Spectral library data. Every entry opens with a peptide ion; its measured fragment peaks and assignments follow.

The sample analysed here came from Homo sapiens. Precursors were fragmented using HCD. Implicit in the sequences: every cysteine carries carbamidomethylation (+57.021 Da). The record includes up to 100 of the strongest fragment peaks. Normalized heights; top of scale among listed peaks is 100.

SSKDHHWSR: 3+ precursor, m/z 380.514
101.071:3%; 102.055:6%; 105.066:3%; 110.072:68% (immonium H);
112.087:18% (immonium R-NH3); 113.071:5%; 115.087:5%; 116.071:15%;
120.081:3%; 128.081:4%; 129.066:6%; 129.102:100%;
129.112:5% (immonium R); 134.081:5%; 138.066:3%; 139.087:5%;
141.210:3%; 143.082:4% (b3-H2O(2+)); 147.077:25% (a2); 157.108:5% (y1-H2O);
158.092:4% (y1-NH3); 159.090:4% (immonium W); 166.053:13%; 167.931:3%;
172.341:3%; 174.924:3%; 175.071:4% (b2); 175.118:41% (y1);
221.102:4%; 228.889:4%; 241.878:7%; 253.091:5% (int(DH));
262.150:13% (y2); 274.506:3%; 279.127:3%; 287.182:7%;
293.147:28% (y4(2+)); 303.172:6%; 313.168:6%; 313.833:4%;
314.167:5%; 316.831:4%; 321.495:4%; 322.874:13%;
323.180:4%; 324.143:4% (int(HW)); 330.835:4%; 336.179:6%;
338.185:6%; 347.190:6%; 351.504:6% (y8(3+)); 356.218:5%;
361.676:24% (y5(2+)); 374.509:7% (precursor-H2O(3+)); 393.215:4%; 418.195:13% (b4);
419.191:7% (y6(2+)); 419.244:6%; 448.230:54% (y3); 450.215:6%;
474.236:13% (y7-H2O(2+)); 476.263:20%; 483.237:7% (y7(2+)); 492.794:13%;
496.778:5%; 503.284:13%; 526.755:6% (y8(2+)); 527.255:17% (a5);
555.252:6% (b5); 585.288:34% (y4); 722.346:7% (y5); 1102.651:4%;
1127.400:5%
Conf.: 99%